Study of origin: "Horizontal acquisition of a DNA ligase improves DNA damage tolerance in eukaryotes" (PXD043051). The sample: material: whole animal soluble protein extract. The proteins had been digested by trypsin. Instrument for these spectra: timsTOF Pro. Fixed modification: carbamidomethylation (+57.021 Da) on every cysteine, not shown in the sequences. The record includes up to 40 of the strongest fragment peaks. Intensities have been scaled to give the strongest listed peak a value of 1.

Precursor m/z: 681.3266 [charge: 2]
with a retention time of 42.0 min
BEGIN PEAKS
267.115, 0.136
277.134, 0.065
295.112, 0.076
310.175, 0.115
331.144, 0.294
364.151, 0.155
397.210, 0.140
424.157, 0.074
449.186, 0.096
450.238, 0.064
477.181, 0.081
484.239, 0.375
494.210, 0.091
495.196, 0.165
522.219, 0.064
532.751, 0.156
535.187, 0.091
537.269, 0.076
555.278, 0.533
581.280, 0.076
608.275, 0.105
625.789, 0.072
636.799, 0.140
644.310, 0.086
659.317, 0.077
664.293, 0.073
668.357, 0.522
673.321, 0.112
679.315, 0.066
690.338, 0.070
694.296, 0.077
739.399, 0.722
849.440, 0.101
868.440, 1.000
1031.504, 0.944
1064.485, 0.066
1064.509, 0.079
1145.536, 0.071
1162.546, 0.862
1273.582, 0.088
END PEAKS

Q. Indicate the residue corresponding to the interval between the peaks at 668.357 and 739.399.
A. The difference is 71.042, which corresponds to alanine (A), residue mass 71.037.

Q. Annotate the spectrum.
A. 868.44 (y8+) | 1031.50 (y9+) | 1162.55 (y10+) | 739.40 (y7+) | 555.28 (y5+) | 668.36 (y6+) | 484.24 (y4+) | 331.14 (b3+) | 364.15 (int(YEA)) | 397.21 (y3+) | 636.80 (y11-H2O++) | 267.12 (int(MY-CO)) | 310.18 (y2+) | 494.21 (b4+) | 1273.58 (y11-NH3+) | 477.18 (b4-NH3+) | 694.30 (b6+) | 537.27 (y5-H2O+) | 295.11 (int(MY)) | 424.16 (int(MYE)) | 1145.54 (y10-NH3+)

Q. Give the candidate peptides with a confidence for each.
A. AQMYEAIASSYK (prob. 99%)

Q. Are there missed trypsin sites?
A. Missed cleavages: none.